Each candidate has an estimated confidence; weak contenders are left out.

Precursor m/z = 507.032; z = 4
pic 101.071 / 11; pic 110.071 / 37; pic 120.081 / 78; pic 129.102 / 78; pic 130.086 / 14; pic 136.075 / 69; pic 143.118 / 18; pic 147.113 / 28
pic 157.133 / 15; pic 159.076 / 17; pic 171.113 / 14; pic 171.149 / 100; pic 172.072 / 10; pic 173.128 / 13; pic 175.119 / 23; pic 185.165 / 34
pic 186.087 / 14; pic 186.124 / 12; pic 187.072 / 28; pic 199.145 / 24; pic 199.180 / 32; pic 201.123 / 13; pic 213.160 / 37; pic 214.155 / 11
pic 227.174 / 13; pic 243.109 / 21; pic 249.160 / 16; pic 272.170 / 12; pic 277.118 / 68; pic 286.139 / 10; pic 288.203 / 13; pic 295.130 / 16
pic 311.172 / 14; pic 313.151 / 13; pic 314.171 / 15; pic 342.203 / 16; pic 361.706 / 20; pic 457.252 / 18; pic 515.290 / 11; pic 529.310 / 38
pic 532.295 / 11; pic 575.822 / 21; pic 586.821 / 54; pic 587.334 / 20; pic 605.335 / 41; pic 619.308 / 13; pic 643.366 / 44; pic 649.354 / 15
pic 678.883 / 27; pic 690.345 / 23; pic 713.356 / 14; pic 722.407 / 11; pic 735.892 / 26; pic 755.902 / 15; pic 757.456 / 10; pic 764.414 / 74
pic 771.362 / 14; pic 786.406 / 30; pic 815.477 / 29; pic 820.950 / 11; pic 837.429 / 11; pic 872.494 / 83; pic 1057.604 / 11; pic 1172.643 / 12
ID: VVDALGNAIDGKGPIGSK(cam)TR [0.70]
Peak assignments:
pic 101.071 / 11 unassigned; pic 110.071 / 37 unassigned; pic 120.081 / 78 unassigned; pic 129.102 / 78 unassigned; pic 130.086 / 14 unassigned; pic 136.075 / 69 unassigned; pic 143.118 / 18 unassigned; pic 147.113 / 28 unassigned
pic 157.133 / 15 unassigned; pic 159.076 / 17 unassigned; pic 171.113 / 14 unassigned; pic 171.149 / 100 a2; pic 172.072 / 10 unassigned; pic 173.128 / 13 unassigned; pic 175.119 / 23 y1; pic 185.165 / 34 unassigned
pic 186.087 / 14 unassigned; pic 186.124 / 12 unassigned; pic 187.072 / 28 unassigned; pic 199.145 / 24 b2; pic 199.180 / 32 unassigned; pic 201.123 / 13 unassigned; pic 213.160 / 37 unassigned; pic 214.155 / 11 unassigned
pic 227.174 / 13 unassigned; pic 243.109 / 21 int(GNA); pic 249.160 / 16 unassigned; pic 272.170 / 12 unassigned; pic 277.118 / 68 unassigned; pic 286.139 / 10 int(VDA); pic 288.203 / 13 unassigned; pic 295.130 / 16 unassigned
pic 311.172 / 14 unassigned; pic 313.151 / 13 unassigned; pic 314.171 / 15 b3; pic 342.203 / 16 unassigned; pic 361.706 / 20 unassigned; pic 457.252 / 18 unassigned; pic 515.290 / 11 unassigned; pic 529.310 / 38 y10^2+
pic 532.295 / 11 unassigned; pic 575.822 / 21 unassigned; pic 586.821 / 54 y11^2+; pic 587.334 / 20 y5-H2O; pic 605.335 / 41 y5; pic 619.308 / 13 unassigned; pic 643.366 / 44 y12^2+; pic 649.354 / 15 unassigned
pic 678.883 / 27 y13^2+; pic 690.345 / 23 unassigned; pic 713.356 / 14 unassigned; pic 722.407 / 11 unassigned; pic 735.892 / 26 y14^2+; pic 755.902 / 15 y15-NH3^2+; pic 757.456 / 10 unassigned; pic 764.414 / 74 y15^2+
pic 771.362 / 14 unassigned; pic 786.406 / 30 unassigned; pic 815.477 / 29 y7; pic 820.950 / 11 y16^2+; pic 837.429 / 11 unassigned; pic 872.494 / 83 y8; pic 1057.604 / 11 y10; pic 1172.643 / 12 y11

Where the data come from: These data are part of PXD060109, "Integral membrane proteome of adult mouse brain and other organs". The sample was prepared from Mus musculus. Experimental condition: genotype: wild type; material: heart; extract: integral membrane fraction (carbonate-extracted); time: adult. Peptides were generated by digestion with trypsin.